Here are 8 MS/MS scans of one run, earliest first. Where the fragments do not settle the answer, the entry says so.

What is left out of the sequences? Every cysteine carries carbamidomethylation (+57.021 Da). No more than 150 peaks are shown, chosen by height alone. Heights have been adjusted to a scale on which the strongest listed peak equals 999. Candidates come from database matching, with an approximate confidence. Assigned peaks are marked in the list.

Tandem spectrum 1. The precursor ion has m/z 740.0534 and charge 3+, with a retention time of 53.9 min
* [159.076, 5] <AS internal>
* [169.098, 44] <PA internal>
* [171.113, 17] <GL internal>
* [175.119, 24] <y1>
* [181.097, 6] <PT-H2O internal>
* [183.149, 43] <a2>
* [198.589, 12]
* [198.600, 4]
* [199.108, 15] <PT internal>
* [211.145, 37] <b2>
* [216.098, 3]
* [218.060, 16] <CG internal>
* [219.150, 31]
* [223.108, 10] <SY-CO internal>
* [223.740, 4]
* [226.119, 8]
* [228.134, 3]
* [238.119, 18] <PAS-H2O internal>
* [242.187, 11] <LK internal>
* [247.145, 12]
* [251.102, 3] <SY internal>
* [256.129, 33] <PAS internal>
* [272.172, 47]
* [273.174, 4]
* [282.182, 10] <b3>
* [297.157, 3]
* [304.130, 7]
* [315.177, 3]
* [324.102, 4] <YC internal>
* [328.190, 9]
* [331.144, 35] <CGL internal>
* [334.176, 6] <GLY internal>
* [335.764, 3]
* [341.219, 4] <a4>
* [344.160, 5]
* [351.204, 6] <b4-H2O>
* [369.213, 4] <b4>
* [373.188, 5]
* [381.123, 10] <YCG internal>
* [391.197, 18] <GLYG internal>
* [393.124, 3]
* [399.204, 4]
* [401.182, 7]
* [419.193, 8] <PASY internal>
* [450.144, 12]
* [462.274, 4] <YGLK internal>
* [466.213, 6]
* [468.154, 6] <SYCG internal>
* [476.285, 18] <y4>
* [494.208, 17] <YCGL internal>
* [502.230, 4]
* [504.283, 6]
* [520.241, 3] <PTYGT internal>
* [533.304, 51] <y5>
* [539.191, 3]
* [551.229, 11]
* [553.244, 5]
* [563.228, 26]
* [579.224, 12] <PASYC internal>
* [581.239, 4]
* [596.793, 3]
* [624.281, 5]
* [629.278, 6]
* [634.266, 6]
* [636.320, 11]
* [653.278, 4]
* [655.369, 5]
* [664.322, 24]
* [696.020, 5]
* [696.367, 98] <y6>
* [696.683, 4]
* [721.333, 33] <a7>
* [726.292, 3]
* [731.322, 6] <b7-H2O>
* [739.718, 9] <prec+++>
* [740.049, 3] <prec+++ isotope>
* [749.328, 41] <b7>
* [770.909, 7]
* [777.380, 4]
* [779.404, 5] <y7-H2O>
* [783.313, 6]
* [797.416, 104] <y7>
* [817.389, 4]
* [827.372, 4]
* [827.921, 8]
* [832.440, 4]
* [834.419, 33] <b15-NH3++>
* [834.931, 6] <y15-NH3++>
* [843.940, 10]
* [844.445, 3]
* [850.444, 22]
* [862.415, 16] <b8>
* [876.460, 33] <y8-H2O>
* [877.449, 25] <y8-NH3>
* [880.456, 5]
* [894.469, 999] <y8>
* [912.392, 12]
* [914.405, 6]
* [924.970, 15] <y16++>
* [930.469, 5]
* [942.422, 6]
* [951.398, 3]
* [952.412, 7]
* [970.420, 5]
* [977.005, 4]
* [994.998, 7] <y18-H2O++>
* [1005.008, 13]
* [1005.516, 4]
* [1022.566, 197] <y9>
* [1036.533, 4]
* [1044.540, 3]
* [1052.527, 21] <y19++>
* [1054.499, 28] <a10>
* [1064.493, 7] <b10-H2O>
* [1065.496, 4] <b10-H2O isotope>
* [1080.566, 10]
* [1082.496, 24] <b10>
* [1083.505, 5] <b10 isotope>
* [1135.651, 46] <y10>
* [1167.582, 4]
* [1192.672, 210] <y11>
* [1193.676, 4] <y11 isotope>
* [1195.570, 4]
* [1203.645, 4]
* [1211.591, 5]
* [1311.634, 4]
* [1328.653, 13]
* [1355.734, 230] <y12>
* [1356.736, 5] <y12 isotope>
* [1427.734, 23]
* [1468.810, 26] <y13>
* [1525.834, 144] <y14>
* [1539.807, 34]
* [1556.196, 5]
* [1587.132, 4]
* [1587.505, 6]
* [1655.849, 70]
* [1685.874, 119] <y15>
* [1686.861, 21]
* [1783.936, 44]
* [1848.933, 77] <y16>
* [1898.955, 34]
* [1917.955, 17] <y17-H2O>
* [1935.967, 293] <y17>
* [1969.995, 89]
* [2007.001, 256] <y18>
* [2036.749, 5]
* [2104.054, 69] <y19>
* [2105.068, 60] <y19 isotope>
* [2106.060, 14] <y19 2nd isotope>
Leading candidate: LPASYCGLYGLKPTYGTLSR selected as M+1
Conf.: 0.99

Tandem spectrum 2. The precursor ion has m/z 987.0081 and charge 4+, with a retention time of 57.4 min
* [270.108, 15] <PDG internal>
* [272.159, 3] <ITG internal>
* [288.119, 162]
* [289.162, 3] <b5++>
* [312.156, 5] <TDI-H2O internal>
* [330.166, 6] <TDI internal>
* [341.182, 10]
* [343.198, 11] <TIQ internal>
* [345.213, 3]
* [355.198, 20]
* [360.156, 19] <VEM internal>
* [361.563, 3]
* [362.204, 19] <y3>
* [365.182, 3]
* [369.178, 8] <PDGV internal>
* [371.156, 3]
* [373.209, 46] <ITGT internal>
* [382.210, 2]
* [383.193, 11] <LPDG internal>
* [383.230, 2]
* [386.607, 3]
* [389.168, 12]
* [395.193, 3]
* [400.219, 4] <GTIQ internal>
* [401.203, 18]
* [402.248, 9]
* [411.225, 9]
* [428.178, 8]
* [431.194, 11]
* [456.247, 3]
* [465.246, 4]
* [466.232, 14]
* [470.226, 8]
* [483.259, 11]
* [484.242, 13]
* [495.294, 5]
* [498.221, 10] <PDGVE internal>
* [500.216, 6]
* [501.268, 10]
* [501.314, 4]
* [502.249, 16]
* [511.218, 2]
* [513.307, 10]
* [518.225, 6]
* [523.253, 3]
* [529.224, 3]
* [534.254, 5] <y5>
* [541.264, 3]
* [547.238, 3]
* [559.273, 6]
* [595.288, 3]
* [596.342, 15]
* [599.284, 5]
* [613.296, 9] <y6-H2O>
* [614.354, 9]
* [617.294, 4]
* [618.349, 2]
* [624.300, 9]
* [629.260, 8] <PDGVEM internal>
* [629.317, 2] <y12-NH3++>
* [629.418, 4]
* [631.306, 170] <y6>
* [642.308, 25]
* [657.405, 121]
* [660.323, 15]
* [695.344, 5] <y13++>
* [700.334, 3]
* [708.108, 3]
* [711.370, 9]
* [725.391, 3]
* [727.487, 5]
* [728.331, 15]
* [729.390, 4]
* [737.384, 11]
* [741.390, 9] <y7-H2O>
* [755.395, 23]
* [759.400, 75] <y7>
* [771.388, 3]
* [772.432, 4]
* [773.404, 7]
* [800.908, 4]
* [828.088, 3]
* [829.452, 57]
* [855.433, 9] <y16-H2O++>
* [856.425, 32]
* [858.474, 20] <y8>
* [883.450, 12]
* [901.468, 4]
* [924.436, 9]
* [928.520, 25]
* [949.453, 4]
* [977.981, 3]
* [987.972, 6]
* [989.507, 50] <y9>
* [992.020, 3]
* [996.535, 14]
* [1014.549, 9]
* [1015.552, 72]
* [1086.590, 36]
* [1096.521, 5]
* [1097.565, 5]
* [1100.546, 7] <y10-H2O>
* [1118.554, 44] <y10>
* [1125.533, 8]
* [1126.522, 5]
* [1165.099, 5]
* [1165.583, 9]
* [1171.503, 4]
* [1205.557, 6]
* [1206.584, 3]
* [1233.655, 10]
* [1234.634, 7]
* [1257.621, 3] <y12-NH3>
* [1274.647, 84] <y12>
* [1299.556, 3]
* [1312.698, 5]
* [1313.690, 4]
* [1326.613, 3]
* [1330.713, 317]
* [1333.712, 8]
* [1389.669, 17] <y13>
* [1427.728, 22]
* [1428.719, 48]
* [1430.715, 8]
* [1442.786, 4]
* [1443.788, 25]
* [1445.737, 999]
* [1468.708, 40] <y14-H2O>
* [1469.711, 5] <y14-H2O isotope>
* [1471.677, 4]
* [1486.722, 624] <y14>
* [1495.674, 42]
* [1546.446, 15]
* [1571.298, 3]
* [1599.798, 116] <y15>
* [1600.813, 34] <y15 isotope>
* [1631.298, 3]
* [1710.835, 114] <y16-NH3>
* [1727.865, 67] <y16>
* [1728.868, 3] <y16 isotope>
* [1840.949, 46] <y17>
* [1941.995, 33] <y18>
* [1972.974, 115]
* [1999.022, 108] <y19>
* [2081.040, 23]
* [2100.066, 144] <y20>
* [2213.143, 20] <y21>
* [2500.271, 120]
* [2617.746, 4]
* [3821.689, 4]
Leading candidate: LSGYRPQFYFRTTDITGTIQLPDGVEMVKPGDNTK
Conf.: 0.90

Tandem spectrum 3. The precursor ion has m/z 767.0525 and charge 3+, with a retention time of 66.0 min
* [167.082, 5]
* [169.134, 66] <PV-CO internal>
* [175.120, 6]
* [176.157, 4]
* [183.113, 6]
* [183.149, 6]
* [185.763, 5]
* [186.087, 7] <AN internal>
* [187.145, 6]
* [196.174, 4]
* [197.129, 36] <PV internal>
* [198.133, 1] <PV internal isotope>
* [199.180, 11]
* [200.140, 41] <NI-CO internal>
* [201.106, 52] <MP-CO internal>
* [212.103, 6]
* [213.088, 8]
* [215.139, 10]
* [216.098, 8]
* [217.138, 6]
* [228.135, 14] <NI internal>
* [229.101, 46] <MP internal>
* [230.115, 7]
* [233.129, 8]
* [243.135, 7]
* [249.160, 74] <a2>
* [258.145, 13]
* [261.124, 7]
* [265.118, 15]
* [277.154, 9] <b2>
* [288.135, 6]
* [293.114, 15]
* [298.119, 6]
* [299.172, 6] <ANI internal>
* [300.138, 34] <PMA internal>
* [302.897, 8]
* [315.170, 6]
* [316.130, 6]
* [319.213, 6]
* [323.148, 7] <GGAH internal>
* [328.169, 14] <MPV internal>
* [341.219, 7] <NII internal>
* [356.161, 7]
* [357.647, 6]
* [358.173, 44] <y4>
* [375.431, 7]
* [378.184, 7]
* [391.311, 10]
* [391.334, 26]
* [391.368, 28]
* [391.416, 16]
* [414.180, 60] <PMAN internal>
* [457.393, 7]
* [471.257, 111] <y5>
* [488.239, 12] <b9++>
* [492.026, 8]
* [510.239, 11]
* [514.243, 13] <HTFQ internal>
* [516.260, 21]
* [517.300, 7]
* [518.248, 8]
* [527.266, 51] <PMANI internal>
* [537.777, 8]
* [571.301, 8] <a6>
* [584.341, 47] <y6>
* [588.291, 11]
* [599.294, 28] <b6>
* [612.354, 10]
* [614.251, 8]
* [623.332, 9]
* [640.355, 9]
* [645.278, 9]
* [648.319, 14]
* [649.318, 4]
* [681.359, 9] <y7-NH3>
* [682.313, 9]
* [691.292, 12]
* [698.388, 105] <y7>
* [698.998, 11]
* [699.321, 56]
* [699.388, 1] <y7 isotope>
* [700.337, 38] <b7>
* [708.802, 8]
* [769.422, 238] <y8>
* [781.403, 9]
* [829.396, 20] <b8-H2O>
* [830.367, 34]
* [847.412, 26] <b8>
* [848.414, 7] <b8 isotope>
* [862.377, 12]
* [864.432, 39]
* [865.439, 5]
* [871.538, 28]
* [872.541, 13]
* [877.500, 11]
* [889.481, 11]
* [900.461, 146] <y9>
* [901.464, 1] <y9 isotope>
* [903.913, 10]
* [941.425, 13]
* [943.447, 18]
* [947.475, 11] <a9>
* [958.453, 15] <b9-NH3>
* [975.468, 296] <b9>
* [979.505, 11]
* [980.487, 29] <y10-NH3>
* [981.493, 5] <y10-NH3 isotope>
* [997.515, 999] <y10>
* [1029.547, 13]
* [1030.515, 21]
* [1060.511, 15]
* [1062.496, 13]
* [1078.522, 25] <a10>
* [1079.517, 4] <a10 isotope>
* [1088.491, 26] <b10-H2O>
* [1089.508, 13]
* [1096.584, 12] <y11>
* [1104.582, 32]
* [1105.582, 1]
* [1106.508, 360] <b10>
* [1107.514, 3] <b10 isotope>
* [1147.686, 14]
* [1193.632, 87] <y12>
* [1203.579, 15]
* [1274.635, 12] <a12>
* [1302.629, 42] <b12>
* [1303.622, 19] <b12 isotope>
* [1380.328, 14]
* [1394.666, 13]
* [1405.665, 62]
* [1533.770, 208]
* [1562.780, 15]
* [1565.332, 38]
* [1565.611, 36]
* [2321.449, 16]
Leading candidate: YLGGAHTFQMPVPMANIIN(-17.03)GGK
Conf.: 0.70

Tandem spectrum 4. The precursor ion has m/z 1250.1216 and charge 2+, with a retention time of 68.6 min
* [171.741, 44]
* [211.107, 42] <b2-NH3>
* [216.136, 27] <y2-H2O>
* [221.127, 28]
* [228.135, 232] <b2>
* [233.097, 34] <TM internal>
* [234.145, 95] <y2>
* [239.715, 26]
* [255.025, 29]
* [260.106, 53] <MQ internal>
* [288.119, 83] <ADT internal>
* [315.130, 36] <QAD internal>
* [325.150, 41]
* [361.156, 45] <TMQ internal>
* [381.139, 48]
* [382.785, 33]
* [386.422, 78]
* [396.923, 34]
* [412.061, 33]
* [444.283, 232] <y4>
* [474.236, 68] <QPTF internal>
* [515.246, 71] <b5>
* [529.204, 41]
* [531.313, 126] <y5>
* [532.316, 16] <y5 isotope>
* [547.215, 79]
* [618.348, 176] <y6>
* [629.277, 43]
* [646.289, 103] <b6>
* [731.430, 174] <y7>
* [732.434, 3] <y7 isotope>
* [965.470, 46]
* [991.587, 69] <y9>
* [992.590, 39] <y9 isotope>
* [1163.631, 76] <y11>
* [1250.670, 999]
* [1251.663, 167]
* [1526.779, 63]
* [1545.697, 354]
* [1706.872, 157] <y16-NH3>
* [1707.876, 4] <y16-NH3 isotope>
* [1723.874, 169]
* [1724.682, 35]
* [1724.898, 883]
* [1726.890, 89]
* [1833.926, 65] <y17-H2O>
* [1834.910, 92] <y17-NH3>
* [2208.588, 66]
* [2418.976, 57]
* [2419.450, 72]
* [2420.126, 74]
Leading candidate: VQADTMQPTFQSGDFILSSPLSK selected as M+2
Conf.: 0.90
Lower-ranked matches: VQADTMQPTFQ(+0.98)SGDFILSSPLSK selected as M+1 (confidence 0.10)

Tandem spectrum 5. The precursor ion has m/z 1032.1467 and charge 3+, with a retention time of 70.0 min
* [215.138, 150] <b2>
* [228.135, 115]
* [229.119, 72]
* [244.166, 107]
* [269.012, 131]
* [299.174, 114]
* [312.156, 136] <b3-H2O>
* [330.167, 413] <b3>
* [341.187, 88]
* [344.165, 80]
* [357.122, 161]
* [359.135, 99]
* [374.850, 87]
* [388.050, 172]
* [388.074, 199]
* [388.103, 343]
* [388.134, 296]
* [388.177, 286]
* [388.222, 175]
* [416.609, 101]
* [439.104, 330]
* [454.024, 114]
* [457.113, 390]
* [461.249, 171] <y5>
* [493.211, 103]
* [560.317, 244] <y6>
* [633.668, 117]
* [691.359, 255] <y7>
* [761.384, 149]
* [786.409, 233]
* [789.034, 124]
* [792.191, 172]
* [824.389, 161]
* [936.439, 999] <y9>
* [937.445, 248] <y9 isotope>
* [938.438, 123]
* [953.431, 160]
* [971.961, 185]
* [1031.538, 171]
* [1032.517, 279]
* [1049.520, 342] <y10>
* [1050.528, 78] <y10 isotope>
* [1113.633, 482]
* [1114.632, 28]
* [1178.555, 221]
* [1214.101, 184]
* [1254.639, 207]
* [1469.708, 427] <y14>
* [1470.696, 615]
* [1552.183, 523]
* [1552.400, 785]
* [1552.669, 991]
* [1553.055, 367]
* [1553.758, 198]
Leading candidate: LTDLM(+15.99)METLSNDKDGFN(+0.98)TINMMVASGAR selected as M+2
Conf.: 0.40
Lower-ranked matches: LTDLMM(+15.99)ETLSNDKDGFNTINMMVASGAR selected as M+3 (confidence 0.25); LTDLM(+15.99)METLSNDKDGFNTINMMVASGAR selected as M+3 (confidence 0.15); LTDLM(+15.99)METLSN(+0.98)DKDGFNTINMMVASGAR selected as M+2 (confidence 0.05)

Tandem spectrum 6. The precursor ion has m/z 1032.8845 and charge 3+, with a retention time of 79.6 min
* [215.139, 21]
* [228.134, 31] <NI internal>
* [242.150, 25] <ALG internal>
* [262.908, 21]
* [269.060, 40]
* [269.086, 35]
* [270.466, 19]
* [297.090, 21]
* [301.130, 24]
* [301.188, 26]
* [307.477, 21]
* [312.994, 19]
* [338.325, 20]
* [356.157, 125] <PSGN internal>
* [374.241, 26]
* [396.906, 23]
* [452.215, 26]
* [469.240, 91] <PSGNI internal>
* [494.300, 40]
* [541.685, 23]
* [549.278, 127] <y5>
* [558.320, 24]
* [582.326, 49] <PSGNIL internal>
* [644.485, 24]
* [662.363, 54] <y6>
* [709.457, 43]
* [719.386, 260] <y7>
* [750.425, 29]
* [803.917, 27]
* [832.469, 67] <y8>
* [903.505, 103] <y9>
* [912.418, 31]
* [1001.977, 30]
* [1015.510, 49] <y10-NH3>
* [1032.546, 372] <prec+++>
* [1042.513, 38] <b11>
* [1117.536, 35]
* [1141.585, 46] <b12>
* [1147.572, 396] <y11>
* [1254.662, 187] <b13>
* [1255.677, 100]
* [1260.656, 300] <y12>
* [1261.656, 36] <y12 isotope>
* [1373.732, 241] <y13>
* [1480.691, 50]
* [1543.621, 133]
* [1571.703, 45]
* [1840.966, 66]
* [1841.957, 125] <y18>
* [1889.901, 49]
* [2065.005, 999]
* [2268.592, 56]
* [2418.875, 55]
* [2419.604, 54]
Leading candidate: LGKDNAATGVDVIPSGNILLDEALGIGGYPR selected as M+1
Conf.: 0.90

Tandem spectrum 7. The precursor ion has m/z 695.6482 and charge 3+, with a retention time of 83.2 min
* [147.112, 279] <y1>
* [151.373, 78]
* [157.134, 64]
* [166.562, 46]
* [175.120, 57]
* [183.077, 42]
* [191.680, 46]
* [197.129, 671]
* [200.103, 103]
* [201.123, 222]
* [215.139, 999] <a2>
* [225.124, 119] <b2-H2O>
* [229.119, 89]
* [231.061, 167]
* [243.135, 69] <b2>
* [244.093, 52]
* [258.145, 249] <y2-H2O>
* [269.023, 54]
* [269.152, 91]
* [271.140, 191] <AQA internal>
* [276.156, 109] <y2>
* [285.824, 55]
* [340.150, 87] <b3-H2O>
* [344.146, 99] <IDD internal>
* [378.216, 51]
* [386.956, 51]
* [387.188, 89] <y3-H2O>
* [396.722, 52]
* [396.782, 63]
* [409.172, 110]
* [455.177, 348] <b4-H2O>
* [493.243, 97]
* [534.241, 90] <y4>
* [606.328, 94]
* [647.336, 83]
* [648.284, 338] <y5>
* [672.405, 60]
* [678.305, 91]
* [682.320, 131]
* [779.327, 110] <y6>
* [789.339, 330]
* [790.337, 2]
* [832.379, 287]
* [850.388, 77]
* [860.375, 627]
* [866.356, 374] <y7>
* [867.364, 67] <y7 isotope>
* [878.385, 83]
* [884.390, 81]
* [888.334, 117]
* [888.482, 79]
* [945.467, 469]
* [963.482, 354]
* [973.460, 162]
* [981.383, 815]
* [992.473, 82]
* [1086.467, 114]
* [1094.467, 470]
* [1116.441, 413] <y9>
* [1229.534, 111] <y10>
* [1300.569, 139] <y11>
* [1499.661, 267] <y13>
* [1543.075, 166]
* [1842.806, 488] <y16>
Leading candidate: EIDDLAQAIIDSMNEEEK with a sodium ion in place of a proton (+21.982 Da); the site is not settled
Conf.: 0.90

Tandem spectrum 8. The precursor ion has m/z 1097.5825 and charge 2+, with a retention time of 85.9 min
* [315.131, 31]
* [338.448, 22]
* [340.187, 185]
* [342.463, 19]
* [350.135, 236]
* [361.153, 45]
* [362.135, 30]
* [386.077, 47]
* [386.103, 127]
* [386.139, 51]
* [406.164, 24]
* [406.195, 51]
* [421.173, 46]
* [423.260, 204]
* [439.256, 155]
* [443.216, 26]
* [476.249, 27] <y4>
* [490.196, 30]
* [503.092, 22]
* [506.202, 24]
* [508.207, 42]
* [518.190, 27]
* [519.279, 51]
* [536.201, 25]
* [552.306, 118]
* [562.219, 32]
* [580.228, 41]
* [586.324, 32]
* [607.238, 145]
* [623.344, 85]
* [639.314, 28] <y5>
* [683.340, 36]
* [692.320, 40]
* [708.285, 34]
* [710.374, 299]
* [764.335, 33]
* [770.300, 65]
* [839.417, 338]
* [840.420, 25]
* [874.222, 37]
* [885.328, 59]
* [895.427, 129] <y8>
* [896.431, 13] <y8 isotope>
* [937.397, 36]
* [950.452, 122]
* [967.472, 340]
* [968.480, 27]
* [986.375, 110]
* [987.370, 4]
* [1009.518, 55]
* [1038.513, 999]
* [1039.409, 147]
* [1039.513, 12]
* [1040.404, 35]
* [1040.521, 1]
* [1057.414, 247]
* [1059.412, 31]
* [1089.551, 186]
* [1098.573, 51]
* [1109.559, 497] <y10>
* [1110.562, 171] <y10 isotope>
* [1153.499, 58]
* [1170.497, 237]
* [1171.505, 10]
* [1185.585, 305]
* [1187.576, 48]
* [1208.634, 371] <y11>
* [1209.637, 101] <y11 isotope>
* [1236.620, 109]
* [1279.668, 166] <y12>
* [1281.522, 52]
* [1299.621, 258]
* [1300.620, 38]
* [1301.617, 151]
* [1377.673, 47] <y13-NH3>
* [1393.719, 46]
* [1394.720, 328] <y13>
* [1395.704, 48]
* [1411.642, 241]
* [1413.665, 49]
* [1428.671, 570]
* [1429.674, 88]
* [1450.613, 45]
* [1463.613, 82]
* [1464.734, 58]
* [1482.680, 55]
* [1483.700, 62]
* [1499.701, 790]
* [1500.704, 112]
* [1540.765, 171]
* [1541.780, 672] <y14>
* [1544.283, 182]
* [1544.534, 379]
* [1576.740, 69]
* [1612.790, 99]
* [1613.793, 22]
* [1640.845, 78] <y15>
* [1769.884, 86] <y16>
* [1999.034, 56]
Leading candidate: LTPIEVFN(+0.98)AVTINAAYSVDR
Conf.: 0.70
Lower-ranked matches: LTPIEVFNAVTINAAYSVDR selected as M+1 (confidence 0.05)

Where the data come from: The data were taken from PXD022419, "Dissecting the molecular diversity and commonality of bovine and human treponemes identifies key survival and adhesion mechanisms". Recorded for this sample: organism: Treponema phagedenis; material: cell pellet. Proteins were subjected to digestion with trypsin. Data acquired on Q Exactive.